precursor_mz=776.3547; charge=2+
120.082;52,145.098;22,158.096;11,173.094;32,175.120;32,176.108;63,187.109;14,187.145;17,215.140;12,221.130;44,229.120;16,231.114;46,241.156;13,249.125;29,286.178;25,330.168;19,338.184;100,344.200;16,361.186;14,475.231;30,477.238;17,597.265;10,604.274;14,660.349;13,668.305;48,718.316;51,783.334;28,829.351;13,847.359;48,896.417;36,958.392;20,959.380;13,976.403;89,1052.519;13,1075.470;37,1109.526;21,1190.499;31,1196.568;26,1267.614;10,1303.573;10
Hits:
1. FTLDVEENENGER, 99%
PTMs: none | Error: +6.4 ppm
Interpreted peaks:
120.082;52 = immonium F,145.098;22 = ?,158.096;11 = y1-NH3,173.094;32 = ?,175.120;32 = y1,176.108;63 = ?,187.109;14 = ?,187.145;17 = int TL-CO,215.140;12 = int TL,221.130;44 = a2,229.120;16 = int LD,231.114;46 = b2-H2O,241.156;13 = ?,249.125;29 = b2,286.178;25 = ?,330.168;19 = int TLD,338.184;100 = ?,344.200;16 = b3-H2O,361.186;14 = y3,475.231;30 = y4,477.238;17 = b4,597.265;10 = ?,604.274;14 = y5,660.349;13 = ?,668.305;48 = ?,718.316;51 = y6,783.334;28 = ?,829.351;13 = y7-H2O,847.359;48 = y7,896.417;36 = ?,958.392;20 = y8-H2O,959.380;13 = y8-NH3,976.403;89 = y8,1052.519;13 = ?,1075.470;37 = y9,1109.526;21 = ?,1190.499;31 = y10,1196.568;26 = ?,1267.614;10 = ?,1303.573;10 = ?

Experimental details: This one is from Homo sapiens. Ions fragmented via HCD.